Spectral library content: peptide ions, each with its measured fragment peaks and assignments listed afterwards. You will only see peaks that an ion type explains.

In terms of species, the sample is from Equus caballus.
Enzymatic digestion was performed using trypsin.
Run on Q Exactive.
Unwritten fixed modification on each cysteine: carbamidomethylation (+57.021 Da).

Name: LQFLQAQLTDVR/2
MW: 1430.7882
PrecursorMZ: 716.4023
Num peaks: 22
158.09 5 y1-NH3+
175.12 36 y1+
200.10 6 int. QA
214.16 6 a2+
225.12 27 b2-NH3+
233.17 12 int. FL-CO
242.15 97 b2+
248.14 6 int. QF-CO
261.16 7 int. FL
274.19 100 y2+
276.13 7 int. QF
313.19 5 int. LQA
372.19 5 b3-NH3+
389.22 36 b3+
490.26 7 y4+
603.35 6 y5+
731.40 9 y6+
802.44 30 y7+
913.47 7 y8-NH3+
930.50 24 y8+
1043.58 20 b9+
1190.66 31 y10+
Reliability: very strong